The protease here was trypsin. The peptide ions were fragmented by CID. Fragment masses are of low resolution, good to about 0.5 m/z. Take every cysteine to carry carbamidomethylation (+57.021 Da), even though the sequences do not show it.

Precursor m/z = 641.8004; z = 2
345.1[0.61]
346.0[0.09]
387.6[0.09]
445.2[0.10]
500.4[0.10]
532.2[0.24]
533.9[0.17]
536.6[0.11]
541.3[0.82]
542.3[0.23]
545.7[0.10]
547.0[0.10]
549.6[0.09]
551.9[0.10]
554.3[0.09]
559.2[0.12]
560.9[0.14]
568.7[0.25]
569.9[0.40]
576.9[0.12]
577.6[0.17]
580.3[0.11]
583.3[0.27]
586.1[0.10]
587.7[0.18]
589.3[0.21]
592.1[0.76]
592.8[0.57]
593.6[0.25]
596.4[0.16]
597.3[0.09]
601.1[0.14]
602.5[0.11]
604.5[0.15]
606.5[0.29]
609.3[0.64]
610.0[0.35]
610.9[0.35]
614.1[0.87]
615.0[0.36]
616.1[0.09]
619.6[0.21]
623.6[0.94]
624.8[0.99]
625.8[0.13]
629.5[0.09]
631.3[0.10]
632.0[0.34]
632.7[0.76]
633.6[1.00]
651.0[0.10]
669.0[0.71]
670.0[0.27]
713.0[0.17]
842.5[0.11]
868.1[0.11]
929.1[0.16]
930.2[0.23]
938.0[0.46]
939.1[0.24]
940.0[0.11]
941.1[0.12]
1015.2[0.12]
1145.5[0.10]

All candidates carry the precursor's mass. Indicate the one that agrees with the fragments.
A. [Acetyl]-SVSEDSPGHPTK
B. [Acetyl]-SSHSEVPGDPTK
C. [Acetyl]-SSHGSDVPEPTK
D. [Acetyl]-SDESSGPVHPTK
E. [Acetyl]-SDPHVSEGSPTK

Option B. Ion matches (b and y): 5 for A, 11 for B, 7 for C, 4 for D and 5 for E.

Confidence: firm, 99%
Assigned peaks: {"345.1": "y_3", "551.9": "b_5-H2O", "569.9": "b_5", "614.1": "y_6", "615.0": "y_6 13C", "632.7": "prec-H2O++", "651.0": "b_6-H2O", "669.0": "b_6", "670.0": "b_6 13C", "713.0": "y_7", "929.1": "y_9", "938.0": "b_9", "939.1": "b_9 13C"}